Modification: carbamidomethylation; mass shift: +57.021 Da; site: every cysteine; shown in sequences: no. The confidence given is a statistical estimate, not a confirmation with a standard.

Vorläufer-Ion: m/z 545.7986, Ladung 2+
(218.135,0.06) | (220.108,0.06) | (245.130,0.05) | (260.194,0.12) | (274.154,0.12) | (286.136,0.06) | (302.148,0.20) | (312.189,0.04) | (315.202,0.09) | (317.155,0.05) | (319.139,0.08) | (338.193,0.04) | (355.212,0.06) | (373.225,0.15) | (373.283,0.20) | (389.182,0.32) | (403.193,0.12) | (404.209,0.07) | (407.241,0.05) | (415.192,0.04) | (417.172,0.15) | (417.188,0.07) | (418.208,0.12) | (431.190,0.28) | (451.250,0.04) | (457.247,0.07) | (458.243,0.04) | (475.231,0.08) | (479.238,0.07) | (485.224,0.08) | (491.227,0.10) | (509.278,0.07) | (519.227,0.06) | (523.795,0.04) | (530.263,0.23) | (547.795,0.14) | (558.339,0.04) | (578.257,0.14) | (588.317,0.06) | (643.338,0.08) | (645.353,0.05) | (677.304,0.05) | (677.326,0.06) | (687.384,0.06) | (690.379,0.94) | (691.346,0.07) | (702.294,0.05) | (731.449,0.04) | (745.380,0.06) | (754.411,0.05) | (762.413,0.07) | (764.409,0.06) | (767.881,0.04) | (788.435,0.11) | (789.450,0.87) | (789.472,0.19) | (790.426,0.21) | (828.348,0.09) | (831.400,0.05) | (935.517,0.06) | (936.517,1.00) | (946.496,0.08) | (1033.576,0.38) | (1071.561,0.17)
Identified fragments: internal PF = 245.130, y2 = 260.194, a3 = 274.154, b3 = 302.148, y3 = 373.283, internal VD[Dehydrated]GY = 417.172, internal D[Dehydrated]GYL = 431.190, y6 = 690.379, y7 = 789.450, b8 = 831.400, y8 = 936.517, y9 = 1033.576
What it could be:
1. GPFVD[Dehydrated]GYLLK (85%)
2. another sequence or form (15%)
Error: -3.0 ppm | Explained intensity: 50% | Bonds covered: 6 of 9 | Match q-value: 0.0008 | Observed mass: 1089.583 Da

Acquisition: Source organism: Caulobacter vibrioides NA1000. Experimental condition: strain: NA1000; material: whole cells. Digest: trypsin. Tandem mass spectra were obtained on timsTOF Pro.